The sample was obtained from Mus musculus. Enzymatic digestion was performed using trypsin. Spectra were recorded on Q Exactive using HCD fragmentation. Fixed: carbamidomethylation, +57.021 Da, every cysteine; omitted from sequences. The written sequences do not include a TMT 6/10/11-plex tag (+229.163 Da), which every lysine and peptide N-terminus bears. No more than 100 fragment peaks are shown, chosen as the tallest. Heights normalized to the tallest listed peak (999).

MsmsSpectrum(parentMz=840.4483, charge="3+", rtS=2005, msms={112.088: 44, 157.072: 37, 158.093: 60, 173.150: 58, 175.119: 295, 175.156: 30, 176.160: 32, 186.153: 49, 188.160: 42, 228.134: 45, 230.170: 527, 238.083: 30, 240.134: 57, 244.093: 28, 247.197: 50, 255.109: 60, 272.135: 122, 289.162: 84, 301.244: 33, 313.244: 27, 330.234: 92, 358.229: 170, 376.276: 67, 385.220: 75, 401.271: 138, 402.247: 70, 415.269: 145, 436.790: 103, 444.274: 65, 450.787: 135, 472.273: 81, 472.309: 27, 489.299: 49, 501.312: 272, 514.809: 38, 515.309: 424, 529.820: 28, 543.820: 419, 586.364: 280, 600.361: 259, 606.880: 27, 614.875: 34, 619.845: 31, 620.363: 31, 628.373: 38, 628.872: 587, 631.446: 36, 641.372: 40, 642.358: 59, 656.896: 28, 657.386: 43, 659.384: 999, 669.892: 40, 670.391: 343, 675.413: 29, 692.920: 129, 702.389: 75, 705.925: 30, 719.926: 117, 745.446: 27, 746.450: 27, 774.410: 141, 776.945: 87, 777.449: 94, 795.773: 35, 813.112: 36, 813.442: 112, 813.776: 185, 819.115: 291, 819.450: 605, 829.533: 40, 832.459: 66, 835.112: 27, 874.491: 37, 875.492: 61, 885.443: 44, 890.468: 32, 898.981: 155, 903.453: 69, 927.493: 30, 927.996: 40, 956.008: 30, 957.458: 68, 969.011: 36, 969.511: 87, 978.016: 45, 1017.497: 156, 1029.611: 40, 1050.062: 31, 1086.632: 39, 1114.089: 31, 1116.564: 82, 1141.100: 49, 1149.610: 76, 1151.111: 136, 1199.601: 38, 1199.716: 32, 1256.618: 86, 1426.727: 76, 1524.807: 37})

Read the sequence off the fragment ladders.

Precursor m/z 840.4483, charge 3+, neutral mass 2518.323 Da.

The y-ion series, read from the C-terminus, with a start of 19.018 (water plus a proton):
y1 175.119: +156.101 = R
y2 289.162: +114.043 = N
y3 402.247: +113.085 = L/I
y4 501.312: +99.065 = V
y6 659.384: +158.072 = a gap (could be A + S, or G + T, in either order)
y7 774.410: +115.026 = D
y8 903.453: +129.043 = E
y9 1017.497: +114.044 = N
y10 1116.564: +99.067 = V
Gap between the last y ion and the whole peptide (MH+): 1402.77 = a gap, left open

b series, read from the N-terminus, beginning at a proton (1.007):
b1 358.229: +357.222 = Q with the terminal +229.16
b2 472.273: +114.044 = N
b3 829.533: +357.260 = K(+229.16)
b5 1029.611: +200.078 = a gap (could be A + E, in either order)
b6 1086.632: +57.021 = G
b7 1199.716: +113.084 = L/I

Given the precursor mass, the b ion at 1199.716 and the y ion at 1116.564 break bonds that are 204.06 apart: a gap (could be G + M(+15.99), in either order)

What the steps support is QNK<gap 200.078>GL<gap 204.06>VNED<gap 158.072>VLNR; they leave the rest open. L = Leu or Ile.

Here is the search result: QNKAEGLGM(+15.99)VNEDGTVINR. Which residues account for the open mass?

Gap 200.078 -> AE (200.080)
Gap 204.06 -> GM(+15.99) (204.057)
Gap 158.072 -> GT (158.069)
The peptide's calculated mass is 2518.322 Da.

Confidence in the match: 0.99
Ion assignments: immonium R-NH3 at 112.09, y1-NH3 at 158.09, y1 at 175.12, int(IN) at 228.13, tag ion at 230.17, int(NE) at 244.09, y2-NH3 at 272.14, y2 at 289.16, a1 at 330.23, b1 at 358.23, y3-NH3 at 385.22, y3 at 402.25, b3++ at 415.27, a2 at 444.27, b4++ at 450.79, b2 at 472.27, int(NK) at 472.31, y4 at 501.31, b5++ at 515.31, b6++ at 543.82, b7++ at 600.36, b8-NH3++ at 620.36, b8++ at 628.87, y6-H2O at 641.37, y6-NH3 at 642.36, y6 at 659.38, b9++ at 702.39, y7 at 774.41, precursor-CH4SO+++ at 819.12, precursor-CH4SO+++ M+1 at 819.45, b3 at 829.53, y8-H2O at 885.44, y8 at 903.45, y9 at 1017.50, b5 at 1029.61, b6 at 1086.63, y10 at 1116.56, y11-CH4SO at 1199.60, b7 at 1199.72, y12-CH4SO at 1256.62, y14-CH4SO at 1426.73